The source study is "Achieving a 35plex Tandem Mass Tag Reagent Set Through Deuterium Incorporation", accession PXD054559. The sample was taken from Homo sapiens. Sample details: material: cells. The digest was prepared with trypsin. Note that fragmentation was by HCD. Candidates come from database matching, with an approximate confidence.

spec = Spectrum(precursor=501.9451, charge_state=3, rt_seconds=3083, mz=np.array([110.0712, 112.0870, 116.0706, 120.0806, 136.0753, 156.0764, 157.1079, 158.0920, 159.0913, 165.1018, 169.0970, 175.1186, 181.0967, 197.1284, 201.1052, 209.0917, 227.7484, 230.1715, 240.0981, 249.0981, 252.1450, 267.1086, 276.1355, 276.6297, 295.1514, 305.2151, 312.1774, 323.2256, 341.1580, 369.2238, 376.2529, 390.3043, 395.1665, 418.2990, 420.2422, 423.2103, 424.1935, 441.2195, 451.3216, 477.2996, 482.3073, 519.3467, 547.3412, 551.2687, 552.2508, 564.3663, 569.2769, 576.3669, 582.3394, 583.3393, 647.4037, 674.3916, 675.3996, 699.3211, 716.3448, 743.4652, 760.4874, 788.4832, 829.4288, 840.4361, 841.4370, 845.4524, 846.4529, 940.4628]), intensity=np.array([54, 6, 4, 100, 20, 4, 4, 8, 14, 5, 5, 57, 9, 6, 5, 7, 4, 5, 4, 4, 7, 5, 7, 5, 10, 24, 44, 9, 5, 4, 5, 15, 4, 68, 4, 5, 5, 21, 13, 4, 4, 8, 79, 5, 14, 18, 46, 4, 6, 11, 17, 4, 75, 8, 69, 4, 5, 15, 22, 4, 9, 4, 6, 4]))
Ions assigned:
ion	m/z
y1 +R	175.12
y2 +H	312.18
y3 +E	441.22
y4 +Q	569.28
y5 +F	716.34
y6 +L	829.43
b1 +[TMTpro]-L	418.30
b2 +E	547.34
b3 +Q	675.40
b4 +L	788.48
y1-H2O	157.11
y1-NH3	158.09
y2-NH3	295.15
y3-H2O	423.21
y3-NH3	424.19
y4-H2O	551.27
y4-NH3	552.25
y4-H2O++	276.14
y4-NH3++	276.63
y5-NH3	699.32
y7-NH3	940.46
a1	390.30
a2	519.35
a3	647.40
a4	760.49
internal EH-H2O	249.10
internal EH	267.11
internal QEH	395.17
H immonium	110.07
R-NH3 immonium	112.09
F immonium	120.08
whole tag	305.22
Leading candidate: [TMTpro]-LEQLFQEHR (secure)
Error: -2.1 ppm
Share of listed intensity explained: 79%
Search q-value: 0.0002
Source protein: Sorting nexin-14 (SNX14, Q9Y5W7)
Neutral mass: 1502.813 Da
Order not shown by the fragments: none